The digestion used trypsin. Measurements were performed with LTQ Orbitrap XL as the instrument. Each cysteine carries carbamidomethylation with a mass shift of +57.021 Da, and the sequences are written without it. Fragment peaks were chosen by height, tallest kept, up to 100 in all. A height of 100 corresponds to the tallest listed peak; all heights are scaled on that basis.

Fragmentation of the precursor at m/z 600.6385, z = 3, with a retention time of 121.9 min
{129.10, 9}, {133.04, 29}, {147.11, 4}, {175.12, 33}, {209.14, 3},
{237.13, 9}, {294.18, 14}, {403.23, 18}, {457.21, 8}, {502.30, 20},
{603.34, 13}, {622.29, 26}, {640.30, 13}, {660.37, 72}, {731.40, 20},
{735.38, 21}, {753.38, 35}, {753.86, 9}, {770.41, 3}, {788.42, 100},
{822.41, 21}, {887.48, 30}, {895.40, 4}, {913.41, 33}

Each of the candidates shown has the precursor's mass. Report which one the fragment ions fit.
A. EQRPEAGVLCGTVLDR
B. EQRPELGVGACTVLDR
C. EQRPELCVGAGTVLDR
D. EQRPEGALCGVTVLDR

C, peptide EQRPELCVGAGTVLDR.

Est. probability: 99%
Labelled peaks: y8+ 788.42, y6+ 660.37, y1+ 175.12, b7+ 913.41, y9+ 887.48, imm(C(cam)) 133.04, b5-H2O+ 622.29, b6-H2O+ 735.38, y7+ 731.40, y4+ 502.30, y3+ 403.23, b5+ 640.30, y5+ 603.34, b7++ 457.21, b7-H2O+ 895.40, y8-H2O+ 770.41